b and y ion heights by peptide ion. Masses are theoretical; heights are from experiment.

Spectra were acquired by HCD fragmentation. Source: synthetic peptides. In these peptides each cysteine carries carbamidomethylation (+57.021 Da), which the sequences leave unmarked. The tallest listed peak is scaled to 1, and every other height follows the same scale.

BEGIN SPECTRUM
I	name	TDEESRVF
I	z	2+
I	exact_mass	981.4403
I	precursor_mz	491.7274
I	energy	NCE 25
         m/z           RA   annotation
     766.373         1.00           y6
     217.082         0.65           b2
     637.330         0.46           y5
     508.288         0.38           y4
     881.400         0.26           y7
     166.086         0.19           y1
     346.124         0.16           b3
     817.369         0.13           b7
     718.300         0.10           b6
     359.654         0.07         b6++
     421.256         0.06           y3
     409.188         0.06         b7++
     475.167         0.05           b4
     265.155         0.05           y2
     441.204         0.04         y7++
     383.690         0.03         y6++
     562.199         0.01           b5
END SPECTRUM

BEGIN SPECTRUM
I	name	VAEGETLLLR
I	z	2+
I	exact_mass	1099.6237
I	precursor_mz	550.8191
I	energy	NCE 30
         m/z           RA   annotation
     930.525         1.00           y8
     171.113         0.94           b2
     801.483         0.82           y7
    1001.563         0.38           y9
     615.419         0.38           y5
     401.287         0.31           y3
     300.155         0.23           b3
     288.203         0.20           y2
     175.119         0.18           y1
     514.371         0.18           y4
     744.461         0.16           y6
     501.285         0.13         y9++
     465.766         0.12         y8++
     357.177         0.07           b4
     700.351         0.06           b7
END SPECTRUM

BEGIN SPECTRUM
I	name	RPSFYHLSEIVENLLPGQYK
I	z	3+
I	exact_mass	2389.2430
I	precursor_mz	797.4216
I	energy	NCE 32
         m/z           RA   annotation
     592.309         1.00           y5
     559.275         0.95         b9++
     615.817         0.49        b10++
     394.696         0.36         b6++
     786.894         0.33        b13++
     705.393         0.24           y6
     788.384         0.24           b6
     494.754         0.22         b8++
     843.436         0.22        b14++
     729.872         0.21        b12++
    1061.563         0.20           y9
     665.351         0.19        b11++
     651.325         0.18           b5
     495.256         0.17           y4
     451.238         0.17         b7++
     932.520         0.14           y8
    1160.631         0.13          y10
    1117.542         0.11           b9
     901.468         0.08           b7
     818.477         0.07           y7
     310.176         0.06           y2
    1230.627         0.06          b10
     899.978         0.05        b15++
     147.113         0.05           y1
    1489.790         0.02          y13
    1273.715         0.02          y11
     988.500         0.02           b8
     438.235         0.01           y3
     488.262         0.01           b4
END SPECTRUM

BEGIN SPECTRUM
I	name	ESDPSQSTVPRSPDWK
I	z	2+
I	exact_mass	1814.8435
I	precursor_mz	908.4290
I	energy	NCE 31
         m/z           RA   annotation
     885.458         1.00           y7
     742.878         0.90        y13++
     333.192         0.54           y2
    1172.606         0.52          y10
    1483.666         0.31          b14
    1085.574         0.26           y9
     984.526         0.18           y8
    1387.696         0.14          y12
     147.113         0.13           y1
    1300.664         0.10          y11
     632.304         0.10           y5
    1484.749         0.09          y13
     694.352         0.08        y12++
     545.272         0.07           y4
     788.405         0.07           y6
     800.392         0.06        y14++
     650.836         0.06        y11++
     843.908         0.05        y15++
     832.332         0.04           b8
     731.284         0.04           b7
     332.109         0.03           b3
END SPECTRUM

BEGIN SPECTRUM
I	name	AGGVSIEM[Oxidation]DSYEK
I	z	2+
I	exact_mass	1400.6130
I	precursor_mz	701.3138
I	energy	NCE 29
         m/z           RA   annotation
    1117.472         1.00           y9
     917.356         0.70           y7
     186.087         0.40           b3
    1030.440         0.35           y8
     285.156         0.33           b4
     788.313         0.22           y6
     372.188         0.15           b5
     526.251         0.14           y4
     147.113         0.14           y1
     641.278         0.13           y5
     559.240         0.11         y9++
     276.155         0.09           y2
     439.219         0.09           y3
     129.066         0.08           b2
     608.774         0.06        y10++
     485.272         0.05           b6
     665.795         0.05        y12++
     515.724         0.04         y8++
    1273.562         0.03          y11
     637.284         0.03        y11++
END SPECTRUM

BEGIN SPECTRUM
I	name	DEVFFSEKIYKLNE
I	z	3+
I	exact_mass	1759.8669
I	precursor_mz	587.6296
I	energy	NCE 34
         m/z           RA   annotation
     245.077         1.00           b2
     148.060         0.52           y1
     709.372         0.42        y11++
     635.838         0.26        y10++
     758.906         0.25        y12++
     262.103         0.16           y2
     562.303         0.16         y9++
     666.346         0.12           y5
     344.145         0.12           b3
     503.282         0.11           y4
     779.430         0.08           y6
    1123.599         0.06           y9
     907.525         0.05           y7
     375.187         0.04           y3
     750.393         0.04        b12++
    1036.567         0.02           y8
     454.266         0.02         y7++
END SPECTRUM

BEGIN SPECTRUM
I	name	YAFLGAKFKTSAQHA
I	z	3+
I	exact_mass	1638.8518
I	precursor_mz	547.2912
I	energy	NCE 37
         m/z           RA   annotation
     227.114         1.00           y2
     235.108         0.93           b2
     573.307         0.48        y11++
     889.453         0.34           y8
     614.289         0.33           y6
     629.849         0.32        y12++
     703.383         0.29        y13++
     742.384         0.28           y7
     382.176         0.19           b3
     513.242         0.18           y5
     738.902         0.15        y14++
     509.277         0.15         y9++
    1145.606         0.10          y11
     426.210         0.10           y4
    1017.548         0.09           y9
     355.172         0.07           y3
     544.796         0.07        y10++
     445.230         0.03         y8++
    1088.585         0.02          y10
     607.832         0.02        b11++
    1258.690         0.02          y12
     178.090         0.01         y3++
END SPECTRUM

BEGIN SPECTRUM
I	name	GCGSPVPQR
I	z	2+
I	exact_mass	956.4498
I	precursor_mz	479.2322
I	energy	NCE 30
         m/z           RA   annotation
     596.352         1.00           y5
     740.405         0.70           y7
     400.230         0.53           y3
     218.059         0.32           b2
     683.383         0.13           y6
     362.113         0.11           b4
     275.081         0.08           b3
     175.119         0.06           y1
     298.679         0.06         y5++
     499.299         0.04           y4
     558.234         0.04           b6
     303.178         0.01           y2
     450.721         0.01         y8++
     342.195         0.01         y6++
     459.166         0.01           b5
     783.345         0.01           b8
END SPECTRUM

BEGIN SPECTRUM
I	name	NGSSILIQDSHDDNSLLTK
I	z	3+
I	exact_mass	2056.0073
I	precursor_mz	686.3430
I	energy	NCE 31
         m/z           RA   annotation
     799.905         1.00        y14++
     743.363         0.85        y13++
     248.160         0.51           y2
     172.072         0.50           b2
     686.821         0.39        y12++
     899.963         0.32        y16++
    1244.575         0.27          y11
     856.447         0.24        y15++
     147.113         0.23           y1
     361.245         0.22           y3
     905.457         0.20           y8
     259.104         0.19           b3
    1372.634         0.17          y12
     565.278         0.17        y10++
    1129.548         0.17          y10
    1042.516         0.16           y9
     622.791         0.15        y11++
     943.479         0.14        y17++
     675.404         0.11           y6
     790.430         0.11           y7
     971.989         0.10        y18++
    1485.718         0.08          y13
     521.762         0.08         y9++
     346.136         0.05           b4
     474.329         0.04           y4
     561.361         0.04           y5
     459.220         0.02           b5
     572.304         0.02           b6
    1598.802         0.02          y14
    1382.618         0.02          b13
     792.350         0.01        b15++
END SPECTRUM

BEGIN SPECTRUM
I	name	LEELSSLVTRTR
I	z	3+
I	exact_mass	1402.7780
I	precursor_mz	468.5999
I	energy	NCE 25
         m/z           RA   annotation
     581.333         1.00        y10++
     645.854         0.36        y11++
     516.812         0.21         y9++
     243.134         0.20           b2
     460.270         0.17         y8++
     372.177         0.04           b3
     416.754         0.03         y7++
     175.119         0.01           y1
     373.238         0.01         y6++
     485.261         0.01           b4
     316.696         0.01         y5++
     533.315         0.01           y4
     632.384         0.01           y5
     276.167         0.01           y2
     564.817         0.01        b10++
     267.161         0.01         y4++
     919.532         0.01           y8
     832.500         0.01           y7
     432.268         0.01           y3
     745.468         0.01           y6
END SPECTRUM

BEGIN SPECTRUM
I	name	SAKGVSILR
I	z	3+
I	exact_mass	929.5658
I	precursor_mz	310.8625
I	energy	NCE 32
         m/z           RA   annotation
     288.203         1.00           y2
     175.119         0.69           y1
     488.319         0.25           y4
     401.287         0.25           y3
     344.193         0.16           b4
     644.409         0.16           y6
     443.261         0.08           b5
     159.076         0.07           b2
     530.293         0.06           b6
     287.171         0.03           b3
     587.388         0.02           y5
END SPECTRUM

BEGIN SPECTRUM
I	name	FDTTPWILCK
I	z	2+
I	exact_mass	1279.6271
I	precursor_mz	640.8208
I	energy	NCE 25
         m/z           RA   annotation
     816.444         1.00           y6
     263.103         0.35           b2
    1018.539         0.29           y8
     408.725         0.20         y6++
     917.491         0.16           y7
     420.228         0.15           y3
     364.150         0.13           b3
     307.143         0.12           y2
    1133.566         0.09           y9
     465.198         0.07           b4
     533.312         0.06           y4
     147.113         0.06           y1
     719.391         0.04           y5
     459.249         0.02         y7++
     509.773         0.02         y8++
     974.498         0.01           b8
     861.414         0.01           b7
     748.330         0.01           b6
END SPECTRUM

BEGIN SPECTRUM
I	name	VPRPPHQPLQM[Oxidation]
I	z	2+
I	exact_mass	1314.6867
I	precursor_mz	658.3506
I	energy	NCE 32
         m/z           RA   annotation
     812.453         1.00           b7
     166.053         0.69           y1
     504.249         0.56           y4
     406.730         0.40         b7++
     684.394         0.37           b6
     575.828         0.27        b10++
     353.230         0.24           b3
     511.798         0.23         b9++
     963.472         0.21           y8
    1022.589         0.18           b9
     294.112         0.17           y2
     455.256         0.12         b8++
     608.816         0.10        y10++
    1150.648         0.07          b10
    1119.573         0.03           y9
     342.701         0.02         b6++
     197.128         0.02           b2
END SPECTRUM